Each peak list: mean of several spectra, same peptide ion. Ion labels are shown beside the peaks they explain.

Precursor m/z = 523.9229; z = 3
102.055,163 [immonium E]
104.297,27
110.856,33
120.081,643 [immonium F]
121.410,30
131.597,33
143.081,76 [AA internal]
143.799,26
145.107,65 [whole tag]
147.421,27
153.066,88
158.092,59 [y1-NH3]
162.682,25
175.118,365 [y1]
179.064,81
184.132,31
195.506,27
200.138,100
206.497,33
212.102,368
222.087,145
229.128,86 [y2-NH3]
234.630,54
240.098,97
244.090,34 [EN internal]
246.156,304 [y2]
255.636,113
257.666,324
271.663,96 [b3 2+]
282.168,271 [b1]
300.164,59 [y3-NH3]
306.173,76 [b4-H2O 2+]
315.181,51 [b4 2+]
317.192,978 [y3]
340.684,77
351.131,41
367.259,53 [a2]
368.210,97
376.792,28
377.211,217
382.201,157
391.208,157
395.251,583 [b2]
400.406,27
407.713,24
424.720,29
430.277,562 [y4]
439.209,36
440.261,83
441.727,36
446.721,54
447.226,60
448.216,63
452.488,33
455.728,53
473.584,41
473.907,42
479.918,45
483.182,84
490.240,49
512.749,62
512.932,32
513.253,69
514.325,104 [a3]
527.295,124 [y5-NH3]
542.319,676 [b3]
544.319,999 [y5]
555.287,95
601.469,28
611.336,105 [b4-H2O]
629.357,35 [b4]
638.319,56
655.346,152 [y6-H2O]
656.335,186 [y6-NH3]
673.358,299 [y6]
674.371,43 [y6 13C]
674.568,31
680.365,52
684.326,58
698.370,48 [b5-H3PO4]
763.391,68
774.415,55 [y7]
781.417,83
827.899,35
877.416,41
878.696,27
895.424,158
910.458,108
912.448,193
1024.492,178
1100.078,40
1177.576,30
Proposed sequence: [iTRAQ4plex]-HLFSS[Phospho]TENLAAR, probability 0.75; or [iTRAQ4plex]-HLFS[Phospho]STENLAAR, probability 0.20

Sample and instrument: Derived from Mus musculus. These are HCD spectra.